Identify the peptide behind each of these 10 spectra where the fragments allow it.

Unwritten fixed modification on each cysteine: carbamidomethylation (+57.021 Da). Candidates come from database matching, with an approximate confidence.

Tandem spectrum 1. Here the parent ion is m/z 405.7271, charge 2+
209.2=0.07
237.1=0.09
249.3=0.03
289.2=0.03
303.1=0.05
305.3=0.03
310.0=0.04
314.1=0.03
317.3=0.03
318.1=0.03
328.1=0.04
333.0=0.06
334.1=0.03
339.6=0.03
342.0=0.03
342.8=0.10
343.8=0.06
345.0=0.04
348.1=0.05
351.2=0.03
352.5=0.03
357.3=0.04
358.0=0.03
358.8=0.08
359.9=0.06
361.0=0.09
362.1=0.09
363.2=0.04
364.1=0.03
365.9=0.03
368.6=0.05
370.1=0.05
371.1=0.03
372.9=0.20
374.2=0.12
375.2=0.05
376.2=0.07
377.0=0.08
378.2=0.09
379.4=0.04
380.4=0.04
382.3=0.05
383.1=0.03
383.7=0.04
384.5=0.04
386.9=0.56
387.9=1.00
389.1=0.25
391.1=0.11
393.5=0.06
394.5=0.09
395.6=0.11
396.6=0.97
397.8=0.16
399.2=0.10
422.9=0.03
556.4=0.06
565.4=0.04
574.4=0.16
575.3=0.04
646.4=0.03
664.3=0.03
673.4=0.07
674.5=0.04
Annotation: 317.3 = y(3) +AVK, 387.9 = y(4) +A, 310.0 = b(2) +T[Phospho]K, 565.4 = b(5) +IAA, 664.3 = b(6) +V, 646.4 = b(6)-H2O, 396.6 = p-H2O++
Leading candidate: T[Phospho]KIAAVK (prob. 0.90)
Cleavages seen: 5 of 6

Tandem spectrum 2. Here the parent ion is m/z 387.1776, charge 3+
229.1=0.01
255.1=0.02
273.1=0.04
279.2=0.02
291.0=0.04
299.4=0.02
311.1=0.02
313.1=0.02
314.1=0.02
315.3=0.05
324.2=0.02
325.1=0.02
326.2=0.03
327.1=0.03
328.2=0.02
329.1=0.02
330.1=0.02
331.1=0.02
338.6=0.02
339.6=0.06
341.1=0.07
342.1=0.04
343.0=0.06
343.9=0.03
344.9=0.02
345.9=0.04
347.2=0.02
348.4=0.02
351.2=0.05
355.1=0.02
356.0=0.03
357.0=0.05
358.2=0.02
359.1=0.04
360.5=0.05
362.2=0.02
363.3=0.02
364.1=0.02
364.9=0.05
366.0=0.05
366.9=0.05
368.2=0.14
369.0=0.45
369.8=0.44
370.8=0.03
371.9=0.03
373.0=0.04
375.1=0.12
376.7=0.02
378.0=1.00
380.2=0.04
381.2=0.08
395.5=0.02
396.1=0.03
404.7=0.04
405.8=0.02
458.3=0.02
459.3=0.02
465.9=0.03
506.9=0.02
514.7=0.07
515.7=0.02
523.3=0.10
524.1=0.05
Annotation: 523.3 = y(7)++
Leading candidate: NY[Phospho]QETLRR (prob. 0.35)

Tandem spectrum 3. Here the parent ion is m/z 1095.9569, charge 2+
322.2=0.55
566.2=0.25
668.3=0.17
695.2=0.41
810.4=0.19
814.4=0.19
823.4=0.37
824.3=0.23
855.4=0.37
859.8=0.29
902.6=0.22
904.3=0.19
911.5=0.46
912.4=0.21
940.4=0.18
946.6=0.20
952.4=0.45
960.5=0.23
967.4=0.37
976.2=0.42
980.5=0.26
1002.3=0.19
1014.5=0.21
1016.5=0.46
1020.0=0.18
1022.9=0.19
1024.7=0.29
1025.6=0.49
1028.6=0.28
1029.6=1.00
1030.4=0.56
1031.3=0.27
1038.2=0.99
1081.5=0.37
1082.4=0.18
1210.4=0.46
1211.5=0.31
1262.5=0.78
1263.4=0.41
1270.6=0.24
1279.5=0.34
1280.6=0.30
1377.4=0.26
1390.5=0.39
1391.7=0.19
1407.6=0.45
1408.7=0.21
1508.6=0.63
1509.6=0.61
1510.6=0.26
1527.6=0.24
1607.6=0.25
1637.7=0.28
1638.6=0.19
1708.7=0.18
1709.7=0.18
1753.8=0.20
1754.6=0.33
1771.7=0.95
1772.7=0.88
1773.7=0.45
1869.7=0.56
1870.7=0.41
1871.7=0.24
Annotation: 322.2 = y(2) +FR, 566.2 = y(4) +ED, 695.2 = y(5) +E, 823.4 = y(6) +K, 952.4 = y(7) +E, 1081.5 = y(8) +E, 1210.4 = y(9) +E, 1377.4 = y(10) +S[Phospho], 904.3 = y(14)++, 960.5 = y(15)++ +L, 814.4 = b(8), 1754.6 = b(15), 1869.7 = b(16) +D, 1279.5 = y(10)-H3PO4, 1407.6 = y(11)-H3PO4, 1508.6 = y(12)-H3PO4, 1637.7 = y(13)-H3PO4, 1708.7 = y(14)-H3PO4, 911.5 = y(15)-H3PO4++, 668.3 = b(7)-H2O, 1270.6 = b(12)-H3PO4, 1527.6 = b(14)-H3PO4, 1607.6 = b(14)-H2O, 1771.7 = b(16)-H3PO4, 824.3 = y(6) isotope, 1082.4 = y(8) isotope, 1211.5 = y(9) isotope, 1280.6 = y(10)-H3PO4 isotope, 1408.7 = y(11)-H3PO4 isotope, 1509.6 = y(12)-H3PO4 isotope, 1638.6 = y(13)-H3PO4 isotope, 1709.7 = y(14)-H3PO4 isotope, 1772.7 = b(16)-H3PO4 isotope, 1870.7 = b(16) isotope
Leading candidate: AAELAETQS[Phospho]EEEKEEDFR (prob. 0.95)
Cleavages seen: 11 of 17 | Protein: WD repeat and HMG-box DNA-binding protein 1 (Wdhd1, P59328) | Location: 813-830

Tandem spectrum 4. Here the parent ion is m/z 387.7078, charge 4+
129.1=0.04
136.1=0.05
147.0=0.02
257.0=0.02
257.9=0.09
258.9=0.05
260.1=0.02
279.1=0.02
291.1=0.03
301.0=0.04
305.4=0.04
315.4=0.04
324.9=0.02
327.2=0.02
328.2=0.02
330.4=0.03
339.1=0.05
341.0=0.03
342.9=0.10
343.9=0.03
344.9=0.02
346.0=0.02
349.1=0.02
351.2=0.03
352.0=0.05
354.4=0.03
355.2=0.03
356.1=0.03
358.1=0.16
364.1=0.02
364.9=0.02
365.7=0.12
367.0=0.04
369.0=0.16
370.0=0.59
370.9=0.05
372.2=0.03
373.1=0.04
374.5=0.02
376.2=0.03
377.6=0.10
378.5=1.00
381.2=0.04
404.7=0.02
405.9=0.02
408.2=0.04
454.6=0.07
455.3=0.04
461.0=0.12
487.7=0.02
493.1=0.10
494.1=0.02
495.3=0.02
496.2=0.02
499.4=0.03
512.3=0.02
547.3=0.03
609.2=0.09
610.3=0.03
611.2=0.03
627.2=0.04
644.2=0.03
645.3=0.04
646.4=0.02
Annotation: 147.0 = y(1) +K, 373.1 = y(3) +LI, 378.5 = b(7)-H3PO4++
Leading candidate: GKPS[Phospho]FTRHPSLIK (prob. 0.60); alternatively GKPSFT[Phospho]RHPSLIK (prob. 0.25); alternatively GKPSFTRHPS[Phospho]LIK (prob. 0.10)
Protein: Transcription factor E2F8 (E2f8, Q58FA4) | Location: 386-398

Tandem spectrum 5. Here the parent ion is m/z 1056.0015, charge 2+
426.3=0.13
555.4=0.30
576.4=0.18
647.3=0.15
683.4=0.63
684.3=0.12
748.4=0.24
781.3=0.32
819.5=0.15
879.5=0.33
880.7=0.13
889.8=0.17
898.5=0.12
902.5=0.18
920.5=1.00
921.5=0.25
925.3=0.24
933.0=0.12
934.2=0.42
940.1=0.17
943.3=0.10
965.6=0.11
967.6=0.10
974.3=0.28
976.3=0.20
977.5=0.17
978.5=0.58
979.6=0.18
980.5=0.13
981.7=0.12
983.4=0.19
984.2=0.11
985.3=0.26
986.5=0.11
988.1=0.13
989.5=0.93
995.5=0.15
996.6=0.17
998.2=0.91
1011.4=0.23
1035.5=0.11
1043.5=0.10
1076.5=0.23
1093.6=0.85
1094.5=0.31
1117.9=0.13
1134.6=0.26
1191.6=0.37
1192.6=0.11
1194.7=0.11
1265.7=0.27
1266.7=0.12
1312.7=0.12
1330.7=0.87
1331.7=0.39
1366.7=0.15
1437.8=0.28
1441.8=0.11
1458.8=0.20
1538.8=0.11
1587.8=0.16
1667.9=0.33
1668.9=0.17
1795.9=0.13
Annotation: 576.4 = y(5), 647.3 = y(6) +A, 748.4 = y(7) +T, 819.5 = y(8) +A, 920.5 = y(9) +T, 1035.5 = y(10) +D, 1134.6 = y(11) +V, 1330.7 = y(13) +PV, 1458.8 = y(14) +Q, 1587.8 = y(15) +E, 781.3 = b(6), 1076.5 = b(9) +PVV, 1191.6 = b(10) +D, 902.5 = y(9)-H2O, 1312.7 = y(13)-H2O, 1441.8 = y(14)-NH3, 426.3 = b(4)-H3PO4, 555.4 = b(5)-H3PO4, 683.4 = b(6)-H3PO4, 879.5 = b(8)-H3PO4, 1093.6 = b(10)-H3PO4, 1194.7 = b(11)-H3PO4, 1265.7 = b(12)-H3PO4, 1366.7 = b(13)-H3PO4, 1437.8 = b(14)-H3PO4, 1538.8 = b(15)-H3PO4, 1667.9 = b(16)-H3PO4, 1795.9 = b(17)-H3PO4, 898.5 = b(17)-H3PO4++, 934.2 = b(18)-H3PO4++, 684.3 = b(6)-H3PO4 isotope, 921.5 = y(9) isotope, 1094.5 = b(10)-H3PO4 isotope, 1192.6 = b(10) isotope, 1266.7 = b(12)-H3PO4 isotope, 1331.7 = y(13) isotope, 1668.9 = b(16)-H3PO4 isotope
Leading candidate: RS[Phospho]LSEQPVVDTATATEQAK (prob. 0.85); alternatively RSLS[Phospho]EQPVVDTATATEQAK (prob. 0.15)
Cleavages seen: 10 of 18 | Protein: Negative elongation factor E (Nelfe, P19426) | Location: 48-66

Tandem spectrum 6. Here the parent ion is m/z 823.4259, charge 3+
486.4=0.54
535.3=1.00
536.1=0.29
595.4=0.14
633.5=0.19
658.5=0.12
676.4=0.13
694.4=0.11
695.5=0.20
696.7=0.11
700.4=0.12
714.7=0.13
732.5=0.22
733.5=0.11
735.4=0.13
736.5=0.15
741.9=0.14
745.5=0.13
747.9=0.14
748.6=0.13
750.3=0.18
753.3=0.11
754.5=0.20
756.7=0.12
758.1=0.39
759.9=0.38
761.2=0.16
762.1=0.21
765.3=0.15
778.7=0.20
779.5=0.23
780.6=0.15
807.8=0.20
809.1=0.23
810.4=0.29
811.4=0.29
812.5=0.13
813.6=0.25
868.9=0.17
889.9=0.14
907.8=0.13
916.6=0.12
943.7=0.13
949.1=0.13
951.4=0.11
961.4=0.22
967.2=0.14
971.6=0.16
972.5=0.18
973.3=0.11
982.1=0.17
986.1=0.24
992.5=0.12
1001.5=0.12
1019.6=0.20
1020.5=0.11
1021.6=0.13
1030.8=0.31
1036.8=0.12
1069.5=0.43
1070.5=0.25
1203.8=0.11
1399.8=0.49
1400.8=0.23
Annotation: 595.4 = y(5), 972.5 = y(8) +PLS[Phospho], 1069.5 = y(9) +P, 535.3 = y(9)++, 633.5 = y(11)++ +PV, 868.9 = y(16)++, 982.1 = y(18)++ +LI, 1030.8 = y(19)++ +P, 732.5 = b(6), 1019.6 = b(9) +SSL, 1203.8 = b(11) +PS, 1399.8 = b(13) +PV, 986.1 = b(18)++, 971.6 = y(9)-H3PO4, 486.4 = y(9)-H3PO4++, 748.6 = b(15)-H3PO4++, 700.4 = b(13)++ or b(14)-H3PO4++, 733.5 = b(6) isotope, 1020.5 = b(9) isotope, 1070.5 = y(9) isotope, 1400.8 = b(13) isotope
Leading candidate: KLS[Phospho]PLISSLPSPVPPLS[Phospho]PVHSR (prob. 0.65); alternatively KLSPLISSLPS[Phospho]PVPPLS[Phospho]PVHSR (prob. 0.20); alternatively KLSPLIS[Phospho]SLPSPVPPLS[Phospho]PVHSR (prob. 0.05)
Protein: AF4/FMR2 family member 1 (Aff1, O88573) | Location: 181-202

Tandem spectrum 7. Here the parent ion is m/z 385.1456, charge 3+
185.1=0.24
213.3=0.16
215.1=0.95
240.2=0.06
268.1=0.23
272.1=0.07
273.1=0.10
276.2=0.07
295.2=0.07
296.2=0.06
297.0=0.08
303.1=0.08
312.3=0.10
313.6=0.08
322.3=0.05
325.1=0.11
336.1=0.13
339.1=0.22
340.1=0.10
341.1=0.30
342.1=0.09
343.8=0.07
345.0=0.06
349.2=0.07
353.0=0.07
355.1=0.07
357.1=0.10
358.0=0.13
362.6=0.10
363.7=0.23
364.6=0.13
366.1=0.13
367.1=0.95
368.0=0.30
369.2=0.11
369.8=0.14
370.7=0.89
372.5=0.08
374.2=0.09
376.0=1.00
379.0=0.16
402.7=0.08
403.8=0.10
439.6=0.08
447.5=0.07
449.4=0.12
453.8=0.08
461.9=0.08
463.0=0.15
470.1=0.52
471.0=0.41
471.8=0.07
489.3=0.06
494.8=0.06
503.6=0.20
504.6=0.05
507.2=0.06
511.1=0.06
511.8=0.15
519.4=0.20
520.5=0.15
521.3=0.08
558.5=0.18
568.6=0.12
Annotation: 276.2 = y(2) +EK, 336.1 = y(5)++ +MTY
Leading candidate: NNS[Phospho]SMTYEK (prob. 0.45); alternatively NNSSMTY[Phospho]EK (prob. 0.25); alternatively NNSS[Phospho]MTYEK (prob. 0.15)
Protein: ETS homologous factor (Ehf, O70273) | Location: 254-262

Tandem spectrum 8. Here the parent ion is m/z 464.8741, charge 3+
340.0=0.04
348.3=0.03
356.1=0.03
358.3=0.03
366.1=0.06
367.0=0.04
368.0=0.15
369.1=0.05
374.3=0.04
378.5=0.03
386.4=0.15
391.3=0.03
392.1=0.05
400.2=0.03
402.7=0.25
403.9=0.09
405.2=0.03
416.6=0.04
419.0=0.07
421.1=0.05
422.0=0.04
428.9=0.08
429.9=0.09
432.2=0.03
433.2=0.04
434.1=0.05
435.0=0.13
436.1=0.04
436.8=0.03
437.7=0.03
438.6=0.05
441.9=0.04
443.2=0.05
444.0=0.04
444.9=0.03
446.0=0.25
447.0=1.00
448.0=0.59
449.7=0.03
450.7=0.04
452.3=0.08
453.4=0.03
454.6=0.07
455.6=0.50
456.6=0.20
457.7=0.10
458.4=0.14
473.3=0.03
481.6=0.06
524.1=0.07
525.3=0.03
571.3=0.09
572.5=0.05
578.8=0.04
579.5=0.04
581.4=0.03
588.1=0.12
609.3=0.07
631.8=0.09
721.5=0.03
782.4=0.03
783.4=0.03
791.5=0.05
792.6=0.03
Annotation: 356.1 = y(2) +T[Phospho]R, 443.2 = y(3) +S, 571.3 = y(5) +AG, 588.1 = y(11)++, 366.1 = b(3) +M[Oxidation]AF, 368.0 = b(7)++, 447.0 = b(9)++ +SA, 473.3 = y(5)-H3PO4, 402.7 = b(8)-H2O++
Leading candidate: M[Oxidation]AFGVRGSAGST[Phospho]R (prob. 0.60); alternatively M[Oxidation]AFGVRGSAGS[Phospho]TR (prob. 0.35)

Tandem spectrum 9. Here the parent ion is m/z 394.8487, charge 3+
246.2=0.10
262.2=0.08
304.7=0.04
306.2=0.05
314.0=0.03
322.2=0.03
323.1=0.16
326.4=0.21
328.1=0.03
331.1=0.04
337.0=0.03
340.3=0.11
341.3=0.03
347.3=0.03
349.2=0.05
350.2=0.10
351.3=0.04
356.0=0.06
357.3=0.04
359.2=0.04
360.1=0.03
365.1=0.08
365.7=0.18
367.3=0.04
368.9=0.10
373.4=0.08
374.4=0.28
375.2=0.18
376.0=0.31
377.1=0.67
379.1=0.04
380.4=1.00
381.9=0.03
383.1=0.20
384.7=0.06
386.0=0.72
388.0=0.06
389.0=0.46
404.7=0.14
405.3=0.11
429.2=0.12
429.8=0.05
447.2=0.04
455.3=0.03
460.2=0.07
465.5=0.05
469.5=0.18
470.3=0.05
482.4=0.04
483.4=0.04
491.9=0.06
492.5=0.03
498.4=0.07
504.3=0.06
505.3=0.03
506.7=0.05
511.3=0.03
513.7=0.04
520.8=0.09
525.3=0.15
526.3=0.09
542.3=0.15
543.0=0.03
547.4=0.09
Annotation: 246.2 = y(2) +AR, 469.5 = b(7)++, 389.0 = p-H2O+++
Leading candidate: IS[Phospho]LKYT[Phospho]AAR (prob. 0.50); alternatively ISLKY[Phospho]T[Phospho]AAR (prob. 0.40); alternatively IS[Phospho]LKY[Phospho]TAAR (prob. 0.10)
Protein: Ras GTPase-activating-like protein IQGAP1 (Iqgap1, Q9JKF1) | Location: 1559-1567

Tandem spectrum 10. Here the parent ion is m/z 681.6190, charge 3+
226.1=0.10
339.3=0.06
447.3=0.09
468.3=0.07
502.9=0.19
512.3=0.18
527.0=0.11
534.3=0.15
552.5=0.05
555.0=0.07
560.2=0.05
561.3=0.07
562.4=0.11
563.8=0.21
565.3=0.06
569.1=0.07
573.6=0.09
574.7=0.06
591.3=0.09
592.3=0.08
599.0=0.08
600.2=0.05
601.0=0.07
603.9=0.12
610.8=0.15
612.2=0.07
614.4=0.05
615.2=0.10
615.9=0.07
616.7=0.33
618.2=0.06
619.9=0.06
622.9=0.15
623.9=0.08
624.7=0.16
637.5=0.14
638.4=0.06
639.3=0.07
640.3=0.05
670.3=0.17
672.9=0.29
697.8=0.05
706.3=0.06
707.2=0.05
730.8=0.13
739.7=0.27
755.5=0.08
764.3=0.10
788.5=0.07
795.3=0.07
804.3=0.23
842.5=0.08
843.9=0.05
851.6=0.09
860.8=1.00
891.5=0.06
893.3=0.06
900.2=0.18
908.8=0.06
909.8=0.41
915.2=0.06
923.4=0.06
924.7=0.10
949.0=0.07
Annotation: 447.3 = y(4), 534.3 = y(5) +S, 764.3 = y(7) +DD, 893.3 = y(8) +E, 730.8 = y(13)++, 788.5 = y(14)++ +D, 909.8 = y(16)++ +IE, 226.1 = b(2) +PK, 339.3 = b(3) +I, 468.3 = b(4) +E, 697.8 = b(12)++, 755.5 = b(13)++ +D, 891.5 = b(16)++ +SGK, 949.0 = b(17)++ +D, 603.9 = y(11)-H3PO4++, 860.8 = y(16)-H3PO4++, 924.7 = y(17)-H3PO4++, 616.7 = y(17)-H3PO4+++, 565.3 = b(5)-H2O, 923.4 = b(9)-H3PO4, 527.0 = b(10)-H3PO4++, 591.3 = b(11)-H3PO4++, 706.3 = b(13)-H3PO4++, 842.5 = b(16)-H3PO4++, 900.2 = b(17)-H3PO4++ or y(16)-H2O++
Leading candidate: PKIEDVGS[Phospho]DEEDDSGKDK (prob. 0.99)
Cleavages seen: 11 of 17 | Protein: Heat shock protein HSP 90-beta (Hsp90ab1, P11499) | Location: 248-265

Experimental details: Species: Mus musculus. The spectra were recorded on LTQ Orbitrap Elite. Low-resolution MS/MS; allow 0.5 m/z on fragment masses.